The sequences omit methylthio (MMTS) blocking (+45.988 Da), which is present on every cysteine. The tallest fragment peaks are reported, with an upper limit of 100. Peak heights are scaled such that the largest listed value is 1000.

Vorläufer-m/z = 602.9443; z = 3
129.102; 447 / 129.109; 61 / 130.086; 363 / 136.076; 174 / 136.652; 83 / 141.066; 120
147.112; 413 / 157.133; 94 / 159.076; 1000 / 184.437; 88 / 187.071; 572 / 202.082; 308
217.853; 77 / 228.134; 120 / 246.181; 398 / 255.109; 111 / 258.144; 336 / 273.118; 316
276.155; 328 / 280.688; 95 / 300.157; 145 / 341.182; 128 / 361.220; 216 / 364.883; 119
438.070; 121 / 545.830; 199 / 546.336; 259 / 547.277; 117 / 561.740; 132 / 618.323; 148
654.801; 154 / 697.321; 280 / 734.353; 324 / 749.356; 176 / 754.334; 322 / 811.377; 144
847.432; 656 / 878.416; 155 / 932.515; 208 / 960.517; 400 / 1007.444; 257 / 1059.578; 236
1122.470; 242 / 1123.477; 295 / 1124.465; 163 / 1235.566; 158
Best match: DALNSALDEEMARDEK (very strong, 99%)
Mods: none; Calculated mass: 1805.8102 Da; Error: +0.5 ppm; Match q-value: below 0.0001; Order not fixed by the main ion series: D1-A2, S5-A6, R13-D14
Fragment annotation: [(129.102, "y1-H2O"), (130.086, "y1-NH3"), (147.112, "y1"), (159.076, "a2"), (187.071, "b2"), (202.082, "internal-NS"), (228.134, "internal-LN"), (255.109, "internal-NSA-H2O"), (258.144, "y2-H2O"), (273.118, "internal-NSA"), (276.155, "y2"), (300.157, "b3"), (547.277, "y4"), (561.740, "y9^2"), (618.323, "y5"), (697.321, "y12^2"), (749.356, "y6"), (754.334, "y13^2"), (878.416, "y7"), (1007.444, "y8"), (1122.470, "y9"), (1123.477, "y9+i"), (1235.566, "y10")]

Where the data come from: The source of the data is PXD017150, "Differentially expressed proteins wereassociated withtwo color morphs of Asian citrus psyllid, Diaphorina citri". Source species: Diaphorina citri. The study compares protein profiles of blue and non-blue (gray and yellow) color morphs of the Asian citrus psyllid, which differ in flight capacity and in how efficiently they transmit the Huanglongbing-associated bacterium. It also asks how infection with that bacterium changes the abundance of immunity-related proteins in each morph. Protease: trypsin. For these measurements the instrument was Q Exactive.